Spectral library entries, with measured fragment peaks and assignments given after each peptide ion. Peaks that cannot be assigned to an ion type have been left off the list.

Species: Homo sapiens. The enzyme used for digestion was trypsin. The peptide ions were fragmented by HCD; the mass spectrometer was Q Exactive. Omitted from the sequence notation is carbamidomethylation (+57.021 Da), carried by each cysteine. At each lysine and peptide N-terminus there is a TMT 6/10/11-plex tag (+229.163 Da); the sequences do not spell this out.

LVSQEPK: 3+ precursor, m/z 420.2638
216.098 <0.017> (int(SQ))
230.170 <0.463> (whole tag)
237.168 <0.311> (y2 2+)
315.259 <0.168> (a1)
343.254 <0.633> (b1)
376.275 <0.627> (y1)
414.327 <0.067> (a2)
442.322 <0.538> (b2)
473.328 <1.000> (y2)
501.360 <0.043> (a3)
511.343 <0.264> (b3-H2O)
529.353 <0.269> (b3)
584.358 <0.055> (y3-H2O)
602.370 <0.011> (y3)
629.418 <0.107> (a4)
639.405 <0.069> (b4-H2O)
657.413 <0.198> (b4)
758.459 <0.027> (a5)
786.457 <0.014> (b5)
Confidence: 0.99

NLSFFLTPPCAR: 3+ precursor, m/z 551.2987
120.081 <1.000> (immonium F)
175.119 <0.172> (y1)
215.139 <0.038> (int(LT))
230.096 <0.040> (int(PC-CO))
230.170 <0.189> (whole tag)
246.156 <0.049> (y2)
252.123 <0.066> (y4 2+)
258.091 <0.126> (int(PC))
300.650 <0.188> (y5 2+)
316.218 <0.053> (a1)
329.128 <0.062> (int(PCA))
344.213 <0.288> (b1)
355.143 <0.057> (int(PPC))
389.161 <0.052> (y3-NH3)
406.187 <0.075> (y3)
429.302 <0.142> (a2)
457.297 <0.309> (b2)
486.213 <0.129> (y4-NH3)
503.240 <0.539> (y4)
516.335 <0.087> (a3)
526.319 <0.287> (b3-H2O)
544.330 <0.793> (b3)
583.266 <0.181> (y5-NH3)
600.293 <0.893> (y5)
663.403 <0.266> (a4)
673.388 <0.233> (b4-H2O)
691.398 <0.794> (b4)
701.340 <0.277> (y6)
796.417 <0.040> (y7-H2O)
810.471 <0.189> (a5)
814.424 <0.121> (y7)
838.467 <0.428> (b5)
951.548 <0.042> (b6)
Confidence: 0.99

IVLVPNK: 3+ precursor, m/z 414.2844
184.108 <0.013> (int(PN-CO))
212.103 <0.015> (int(PN))
230.170 <0.660> (whole tag)
285.675 <0.017> (y3-NH3 2+)
294.189 <0.101> (y3 2+)
315.259 <0.159> (a1)
343.254 <0.591> (b1)
376.276 <0.417> (y1)
442.322 <1.000> (b2)
473.292 <0.102> (y2-NH3)
490.319 <0.628> (y2)
527.413 <0.099> (a3)
555.406 <0.825> (b3)
587.371 <0.427> (y3)
654.474 <0.069> (b4)
Confidence: 0.99

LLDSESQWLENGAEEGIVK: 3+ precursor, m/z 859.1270
159.092 <0.767> (immonium W)
172.072 <0.070> (int(NG))
215.139 <0.069> (int(LE-CO))
216.098 <0.065> (int(SQ))
230.170 <0.547> (whole tag)
241.082 <0.077> (int(EE-H2O))
243.135 <0.055> (int(LE))
259.093 <0.056> (int(EE))
283.104 <0.063> (int(ENG-H2O))
301.115 <0.058> (int(ENG))
315.259 <0.080> (a1)
343.255 <0.196> (b1)
376.276 <0.870> (y1)
456.339 <0.127> (b2)
475.345 <0.918> (y2)
571.366 <0.395> (b3)
588.429 <0.150> (y3)
645.451 <0.575> (y4)
658.398 <0.159> (b4)
756.480 <0.056> (y5-H2O)
759.447 <0.088> (a5)
774.496 <0.261> (y5)
787.441 <0.430> (b5)
856.462 <0.101> (b6-H2O)
874.473 <0.214> (b6)
885.526 <0.061> (y6-H2O)
903.537 <0.202> (y6)
974.533 <0.160> (a7)
984.521 <0.288> (b7-H2O)
1002.532 <1.000> (b7)
1031.595 <0.121> (y8)
1145.639 <0.102> (y9)
1160.619 <0.103> (a8)
1188.610 <0.273> (b8)
1274.686 <0.064> (y10)
1301.690 <0.134> (b9)
1430.750 <0.081> (b10)
Confidence: 0.99

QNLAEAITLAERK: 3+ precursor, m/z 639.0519
200.139 <0.060> (int(NL-CO))
201.087 <0.091> (int(AE))
215.139 <0.062> (int(IT))
228.134 <0.067> (int(NL))
230.170 <1.000> (whole tag)
266.692 <0.097> (y2 2+)
330.234 <0.147> (a1)
358.229 <0.277> (b1)
376.276 <0.410> (y1)
472.272 <0.296> (b2)
515.351 <0.099> (y2-NH3)
532.374 <0.057> (y2)
557.360 <0.066> (a3)
565.859 <0.112> (y8 2+)
585.356 <0.320> (b3)
630.379 <0.056> (y9 2+)
633.379 <0.092> (prec-NH3 3+)
644.394 <0.161> (y3-NH3)
656.393 <0.222> (b4)
665.898 <0.078> (y10 2+)
715.431 <0.251> (y4-NH3)
722.438 <0.052> (y11 2+)
732.456 <0.088> (y4)
757.441 <0.063> (a5)
770.943 <0.055> (y12-NH3 2+)
785.436 <0.388> (b5)
828.517 <0.095> (y5-NH3)
856.475 <0.352> (b6)
929.567 <0.109> (y6-NH3)
946.591 <0.152> (y6)
969.562 <0.096> (b7)
1059.671 <0.082> (y7)
1130.706 <0.068> (y8)
1259.751 <0.093> (y9)
1330.787 <0.156> (y10)
Confidence: 0.99

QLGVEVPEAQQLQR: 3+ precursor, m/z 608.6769
175.119 <0.280> (y1)
197.128 <0.041> (int(VP))
199.108 <0.216> (int(PE-CO))
227.103 <0.296> (int(PE))
230.170 <0.789> (whole tag)
286.151 <0.049> (y2-NH3)
298.140 <0.106> (int(PEA))
303.178 <0.096> (y2)
330.234 <0.122> (a1)
358.229 <0.395> (b1)
416.262 <0.048> (y3)
426.199 <0.051> (int(PEAQ))
443.317 <0.044> (a2)
471.313 <0.211> (b2)
485.258 <0.106> (y8 2+)
528.334 <0.723> (b3)
544.320 <0.127> (y4)
599.408 <0.197> (a4)
627.403 <0.631> (b4)
672.378 <0.099> (y5)
728.449 <0.185> (a5)
743.418 <0.476> (y6)
756.446 <1.000> (b5)
827.518 <0.035> (a6)
855.514 <0.187> (b6)
872.458 <0.297> (y7)
952.490 <0.042> (y8-NH3)
969.511 <0.711> (y8)
Confidence: 0.99